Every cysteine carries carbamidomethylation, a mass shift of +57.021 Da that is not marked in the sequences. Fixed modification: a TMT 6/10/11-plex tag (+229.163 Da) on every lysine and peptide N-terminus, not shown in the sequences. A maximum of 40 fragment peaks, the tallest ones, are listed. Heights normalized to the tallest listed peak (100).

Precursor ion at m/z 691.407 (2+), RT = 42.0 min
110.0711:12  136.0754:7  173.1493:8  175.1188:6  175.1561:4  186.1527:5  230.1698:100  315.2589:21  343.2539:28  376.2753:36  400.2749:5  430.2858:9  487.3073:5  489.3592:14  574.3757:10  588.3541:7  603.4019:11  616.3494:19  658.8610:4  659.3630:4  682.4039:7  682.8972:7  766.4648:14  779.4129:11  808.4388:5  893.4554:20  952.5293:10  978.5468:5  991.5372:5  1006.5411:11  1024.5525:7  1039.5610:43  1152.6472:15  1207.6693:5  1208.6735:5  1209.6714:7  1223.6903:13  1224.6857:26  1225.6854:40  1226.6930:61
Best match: LGFSSSPTK (high)
Formula: C57[13C]8H106N12[15N]2O18 | Share of listed intensity explained: 44% | Protein match: AHNAK nucleoprotein 2 (Ahnak2, A0A7N9VR94) | Location: 3412-3420 | Stretches of unproven order: F3-S6, P7-T8
Peaks accounted for:
mz,ion
376.2753,y1
574.3757,y3
1039.5610,y8
343.2539,b1
400.2749,b2
808.4388,b6
1006.5411,b8
315.2589,a1
978.5468,a8
682.4039,p-H2O^2
682.8972,p-NH3^2
230.1698,tag ion

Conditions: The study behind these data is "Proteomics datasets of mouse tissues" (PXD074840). The sample was prepared from Mus musculus. Tissue-resolved proteome and N-glycoproteome atlas of adult male and female C57BL/6N mice across many tissues. Each tissue was analysed as a TMT 11-plex set of five males and five females plus a pooled reference. The sample: strain: C57BL/6N; sex: male and female mixed in TMT set. The proteins underwent trypsin digestion. The instrument in this experiment was Orbitrap Exploris 240; ions were fragmented by HCD.